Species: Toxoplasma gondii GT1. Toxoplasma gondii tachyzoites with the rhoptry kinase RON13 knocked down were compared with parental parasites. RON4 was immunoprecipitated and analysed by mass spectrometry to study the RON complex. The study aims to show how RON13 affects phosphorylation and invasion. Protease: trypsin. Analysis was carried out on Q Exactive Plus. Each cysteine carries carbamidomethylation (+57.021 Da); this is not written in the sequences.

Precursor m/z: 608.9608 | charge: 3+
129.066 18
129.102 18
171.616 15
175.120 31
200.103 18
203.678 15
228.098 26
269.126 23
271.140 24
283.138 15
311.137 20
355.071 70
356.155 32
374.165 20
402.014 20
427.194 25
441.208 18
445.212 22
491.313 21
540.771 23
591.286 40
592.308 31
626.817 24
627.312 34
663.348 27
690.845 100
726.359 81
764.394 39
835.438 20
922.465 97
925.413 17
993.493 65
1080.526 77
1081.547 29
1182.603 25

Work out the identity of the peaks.
175.120 is y1+ +R | 592.308 is y5+ | 663.348 is y6+ +A | 764.394 is y7+ +T | 835.438 is y8+ +A | 922.465 is y9+ +S | 993.493 is y10+ +A | 1080.526 is y11+ +S | 540.771 is y11++ | 591.286 is y12++ +T | 626.817 is y13++ +A | 690.845 is y15++ +GA | 726.359 is y16++ +A | 129.066 is b2+ +AG | 374.165 is b5+ +SSA | 445.212 is b6+ +A | 356.155 is b5-H2O+ | 427.194 is b6-H2O+ | 200.103 is int. AAG | 271.140 is int. AAGA

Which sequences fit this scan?
AGSSAAGAATSASATASSKDR (confidence 0.99)

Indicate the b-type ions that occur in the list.
b2, b5 and b6.

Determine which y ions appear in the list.
y1, y5, y6, y7, y8, y9, y10, y11, y12, y13, y15 and y16.

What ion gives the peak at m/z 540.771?
The peak at m/z 540.771 belongs to y11++, i.e. the last 11 residues (SASATASSKDR), charge 2+.